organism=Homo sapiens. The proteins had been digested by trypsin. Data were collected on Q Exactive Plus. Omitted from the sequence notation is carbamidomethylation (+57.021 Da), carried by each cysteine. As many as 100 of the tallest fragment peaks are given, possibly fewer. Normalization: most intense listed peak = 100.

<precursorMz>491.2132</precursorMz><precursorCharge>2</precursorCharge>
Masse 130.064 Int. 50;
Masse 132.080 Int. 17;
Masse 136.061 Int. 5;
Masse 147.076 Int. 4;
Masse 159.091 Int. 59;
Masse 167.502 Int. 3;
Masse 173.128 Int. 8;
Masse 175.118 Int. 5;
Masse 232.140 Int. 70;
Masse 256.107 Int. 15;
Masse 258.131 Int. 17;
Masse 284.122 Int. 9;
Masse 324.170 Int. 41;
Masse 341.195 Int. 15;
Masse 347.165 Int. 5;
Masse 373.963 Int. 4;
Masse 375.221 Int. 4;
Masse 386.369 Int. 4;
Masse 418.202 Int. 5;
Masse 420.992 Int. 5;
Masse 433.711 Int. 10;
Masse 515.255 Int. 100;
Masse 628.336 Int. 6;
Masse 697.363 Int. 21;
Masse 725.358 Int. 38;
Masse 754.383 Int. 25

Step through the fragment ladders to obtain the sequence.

Precursor neutral mass is 980.412 Da (m/z 491.2132, charge state 2+).

Beginning at water plus a proton (19.018), read the y ions from the C-terminus:
y1 175.118: +156.100 = R
y2 232.140: +57.022 = G
y3 347.165: +115.025 = D
y4 418.202: +71.037 = A
y5 515.255: +97.053 = P
y6 628.336: +113.081 = L/I
From: last y ion; to: whole peptide (MH+); difference: 353.08 = residues not identified by this step

Sequence with mass gaps: (353.08 Da)LPADGR. Any L could be I.

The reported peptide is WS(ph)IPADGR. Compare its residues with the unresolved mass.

353.08 Da is WS(ph), whose residues add up to 353.078.
The whole peptide comes to 980.412 Da, against 980.412 measured.

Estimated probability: 0.99
Interpreted peaks:
175.118: y(1)
232.140: y(2)
347.165: y(3)
418.202: y(4)
515.255: y(5)
258.131: y(5)^2
628.336: y(6)
697.363: y(7)-H3PO4
256.107: b(2)-H3PO4
284.122: PAD internal
159.091: imm(W)